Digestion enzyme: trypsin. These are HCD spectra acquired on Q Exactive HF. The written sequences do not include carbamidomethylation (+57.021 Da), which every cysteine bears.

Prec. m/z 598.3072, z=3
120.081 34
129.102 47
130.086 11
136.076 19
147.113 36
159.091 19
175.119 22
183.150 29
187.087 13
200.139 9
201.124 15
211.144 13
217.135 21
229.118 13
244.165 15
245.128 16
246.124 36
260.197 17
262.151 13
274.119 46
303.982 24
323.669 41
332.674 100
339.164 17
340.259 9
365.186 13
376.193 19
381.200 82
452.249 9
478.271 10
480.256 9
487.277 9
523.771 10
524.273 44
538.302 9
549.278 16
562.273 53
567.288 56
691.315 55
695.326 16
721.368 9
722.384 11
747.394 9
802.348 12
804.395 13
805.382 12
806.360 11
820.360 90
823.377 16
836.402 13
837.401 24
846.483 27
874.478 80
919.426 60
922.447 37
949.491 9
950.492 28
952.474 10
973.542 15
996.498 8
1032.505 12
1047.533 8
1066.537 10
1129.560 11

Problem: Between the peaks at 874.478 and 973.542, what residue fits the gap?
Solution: The residue mass of valine (V) is 99.068, which matches the gap of 99.064.

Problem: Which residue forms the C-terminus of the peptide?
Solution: Arginine (R).

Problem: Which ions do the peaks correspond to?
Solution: 175.119 y1+ +R | 262.151 y2+ +S | 376.193 y3+ +N | 562.273 y4+ +W | 691.315 y5+ +E | 820.360 y6+ +E | 919.426 y7+ +V | 1032.505 y8+ +I | 1129.560 y9+ +P | 480.256 b4+ | 567.288 b5+ +S | 332.674 b6++ +P | 381.200 b7++ +P | 874.478 b8+ +I | 973.542 b9+ +V | 487.277 b9++ | 802.348 y6-H2O+ | 549.278 b5-H2O+ | 323.669 b6-H2O++ | 478.271 b9-H2O++ | 846.483 a8+ | 183.150 int PI-CO | 201.124 int VE-CO | 211.144 int PI | 229.118 int VE | 159.091 imm(W)

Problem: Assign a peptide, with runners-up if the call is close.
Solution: RPPESPPIVEEWNSR - 99%

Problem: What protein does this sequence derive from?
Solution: RNA guanine-N7 methyltransferase activating subunit (RAMAC, Q9BTL3), residues 32 to 46 (not unique: other genes encoding it, 1).